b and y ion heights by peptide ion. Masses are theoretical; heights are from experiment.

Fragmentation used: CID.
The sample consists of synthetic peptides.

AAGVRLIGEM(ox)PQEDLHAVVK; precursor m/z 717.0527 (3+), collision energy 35
- (246.181 m/z, 35) [y2]
- (333.719 m/z, 70) [y6^2]
- (391.232 m/z, 18) [y7^2]
- (416.287 m/z, 105) [y4]
- (434.256 m/z, 35) [b9^2]
- (455.272 m/z, 35) [b5]
- (455.753 m/z, 18) [y8^2]
- (507.774 m/z, 88) [b10^2]
- (519.783 m/z, 35) [y9^2]
- (553.346 m/z, 123) [y5]
- (556.300 m/z, 18) [b11^2]
- (568.357 m/z, 999) [b6]
- (620.329 m/z, 70) [b12^2]
- (641.827 m/z, 140) [y11^2]
- (666.430 m/z, 123) [y6]
- (681.441 m/z, 386) [b7]
- (684.851 m/z, 298) [b13^2]
- (706.348 m/z, 88) [y12^2]
- (734.859 m/z, 123) [y13^2]
- (738.462 m/z, 53) [b8]
- (742.364 m/z, 53) [b14^2]
- (781.457 m/z, 158) [y7]
- (791.401 m/z, 53) [y14^2]
- (798.906 m/z, 53) [b15^2]
- (847.943 m/z, 35) [y15^2]
- (867.505 m/z, 403) [b9]
- (902.954 m/z, 175) [b17^2]
- (910.499 m/z, 245) [y8]
- (925.993 m/z, 53) [y16^2]
- (952.488 m/z, 298) [b18^2]
- (975.527 m/z, 53) [y17^2]
- (1002.023 m/z, 315) [b19^2]
- (1004.038 m/z, 105) [y18^2]
- (1014.540 m/z, 596) [b10]
- (1038.558 m/z, 70) [y9]
- (1039.557 m/z, 70) [y19^2]
- (1135.611 m/z, 386) [y10]

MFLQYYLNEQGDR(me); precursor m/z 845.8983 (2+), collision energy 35
- (279.116 m/z, 120) [b2]
- (304.162 m/z, 40) [y2]
- (361.183 m/z, 180) [y3]
- (392.200 m/z, 170) [b3]
- (489.242 m/z, 250) [y4]
- (520.259 m/z, 190) [b4]
- (586.273 m/z, 20) [y9^2]
- (618.284 m/z, 300) [y5]
- (650.302 m/z, 150) [y10^2]
- (683.322 m/z, 360) [b5]
- (706.844 m/z, 400) [y11^2]
- (732.327 m/z, 849) [y6]
- (780.378 m/z, 60) [y12^2]
- (959.470 m/z, 330) [b7]
- (1008.474 m/z, 999) [y8]
- (1073.512 m/z, 90) [b8]
- (1171.538 m/z, 819) [y9]
- (1202.555 m/z, 150) [b9]
- (1299.596 m/z, 240) [y10]
- (1330.614 m/z, 180) [b10]
- (1387.635 m/z, 50) [b11]
- (1412.680 m/z, 60) [y11]
- (1502.662 m/z, 70) [b12]

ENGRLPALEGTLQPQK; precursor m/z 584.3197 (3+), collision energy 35
- (229.111 m/z, 133) [b4^2]
- (357.711 m/z, 200) [y6^2]
- (372.224 m/z, 932) [y3]
- (386.222 m/z, 133) [y7^2]
- (426.240 m/z, 400) [b8^2]
- (450.743 m/z, 266) [y8^2]
- (490.762 m/z, 733) [b9^2]
- (500.283 m/z, 599) [y4]
- (507.285 m/z, 200) [y9^2]
- (519.272 m/z, 200) [b10^2]
- (570.299 m/z, 599) [b5]
- (613.367 m/z, 333) [y5]
- (626.338 m/z, 533) [b12^2]
- (690.367 m/z, 999) [b13^2]
- (714.414 m/z, 200) [y6]
- (725.922 m/z, 200) [y13^2]
- (738.389 m/z, 133) [b7]
- (738.894 m/z, 67) [b14^2]
- (754.433 m/z, 333) [y14^2]
- (771.436 m/z, 733) [y7]
- (802.923 m/z, 733) [b15^2]
- (851.473 m/z, 133) [b8]
- (900.479 m/z, 200) [y8]
- (980.516 m/z, 133) [b9]

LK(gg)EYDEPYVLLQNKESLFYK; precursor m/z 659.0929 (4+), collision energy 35
- (356.229 m/z, 10) [b2]
- (382.185 m/z, 20) [b5^2]
- (446.706 m/z, 80) [b6^2]
- (457.245 m/z, 20) [y3]
- (485.272 m/z, 10) [b3]
- (495.232 m/z, 70) [b7^2]
- (514.774 m/z, 10) [y8^2]
- (570.329 m/z, 30) [y4]
- (576.764 m/z, 70) [b8^2]
- (578.803 m/z, 20) [y9^2]
- (581.322 m/z, 999) [y14^3]
- (616.656 m/z, 20) [b14^3]
- (624.336 m/z, 10) [y15^3]
- (626.298 m/z, 50) [b9^2]
- (635.346 m/z, 80) [y10^2]
- (648.335 m/z, 10) [b4]
- (682.840 m/z, 40) [b10^2]
- (691.888 m/z, 140) [y11^2]
- (739.382 m/z, 20) [b11^2]
- (741.422 m/z, 130) [y12^2]
- (763.362 m/z, 50) [b5]
- (786.403 m/z, 20) [y6]
- (803.412 m/z, 10) [b12^2]
- (822.953 m/z, 70) [y13^2]
- (871.480 m/z, 180) [y14^2]
- (892.405 m/z, 190) [b6]
- (1152.521 m/z, 10) [b8]

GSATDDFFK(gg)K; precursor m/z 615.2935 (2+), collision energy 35
- (216.098 m/z, 20) [b3]
- (317.146 m/z, 130) [b4]
- (389.251 m/z, 390) [y2]
- (432.173 m/z, 160) [b5]
- (457.224 m/z, 30) [y6^2]
- (507.748 m/z, 629) [y7^2]
- (536.319 m/z, 599) [y3]
- (543.267 m/z, 999) [y8^2]
- (547.199 m/z, 140) [b6]
- (586.783 m/z, 330) [y9^2]
- (683.388 m/z, 549) [y4]
- (694.268 m/z, 140) [b7]
- (798.414 m/z, 759) [y5]
- (841.336 m/z, 100) [b8]
- (913.441 m/z, 849) [y6]
- (1014.489 m/z, 480) [y7]
- (1083.474 m/z, 519) [b9]
- (1085.526 m/z, 40) [y8]

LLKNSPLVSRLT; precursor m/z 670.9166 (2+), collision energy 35
- (227.175 m/z, 40) [b2]
- (355.270 m/z, 30) [b3]
- (389.251 m/z, 40) [y3]
- (469.313 m/z, 180) [b4]
- (476.283 m/z, 290) [y4]
- (476.795 m/z, 50) [b9^2]
- (554.846 m/z, 130) [b10^2]
- (556.345 m/z, 200) [b5]
- (557.833 m/z, 999) [y10^2]
- (575.351 m/z, 100) [y5]
- (611.388 m/z, 430) [b11^2]
- (614.375 m/z, 210) [y11^2]
- (653.398 m/z, 220) [b6]
- (688.435 m/z, 30) [y6]
- (766.482 m/z, 30) [b7]
- (785.488 m/z, 649) [y7]
- (865.551 m/z, 110) [b8]
- (872.520 m/z, 420) [y8]
- (952.583 m/z, 20) [b9]
- (986.563 m/z, 659) [y9]
- (1114.658 m/z, 80) [y10]

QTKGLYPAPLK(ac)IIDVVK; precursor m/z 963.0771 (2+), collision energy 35
- (345.250 m/z, 50) [y3]
- (358.208 m/z, 10) [b3]
- (460.277 m/z, 40) [y4]
- (528.314 m/z, 40) [b5]
- (573.361 m/z, 30) [y5]
- (617.892 m/z, 20) [y11^2]
- (620.358 m/z, 10) [b11^2]
- (676.900 m/z, 20) [b12^2]
- (686.445 m/z, 40) [y6]
- (691.377 m/z, 110) [b6]
- (699.424 m/z, 10) [y12^2]
- (733.443 m/z, 20) [b13^2]
- (755.966 m/z, 10) [y13^2]
- (784.477 m/z, 20) [y14^2]
- (790.956 m/z, 70) [b14^2]
- (840.490 m/z, 40) [b15^2]
- (848.524 m/z, 180) [y15^2]
- (856.550 m/z, 40) [y7]
- (859.467 m/z, 60) [b8]
- (890.024 m/z, 90) [b16^2]
- (899.048 m/z, 110) [y16^2]
- (1066.687 m/z, 180) [y9]
- (1069.604 m/z, 20) [b10]
- (1137.724 m/z, 40) [y10]
- (1234.777 m/z, 999) [y11]
- (1239.710 m/z, 20) [b11]
- (1352.794 m/z, 20) [b12]
- (1397.840 m/z, 300) [y12]
- (1465.878 m/z, 20) [b13]
- (1510.924 m/z, 30) [y13]
- (1567.946 m/z, 100) [y14]
- (1580.905 m/z, 40) [b14]
- (1779.042 m/z, 10) [b16]

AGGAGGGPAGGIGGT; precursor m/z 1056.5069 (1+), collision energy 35
- (461.235 m/z, 20) [y6]
- (525.242 m/z, 30) [b8]
- (596.279 m/z, 140) [b9]
- (629.325 m/z, 360) [y8]
- (653.300 m/z, 80) [b10]
- (686.347 m/z, 250) [y9]
- (710.322 m/z, 110) [b11]
- (743.368 m/z, 140) [y10]
- (800.390 m/z, 430) [y11]
- (823.406 m/z, 999) [b12]
- (871.427 m/z, 100) [y12]
- (880.427 m/z, 260) [b13]
- (928.448 m/z, 310) [y13]
- (937.449 m/z, 360) [b14]
- (985.470 m/z, 40) [y14]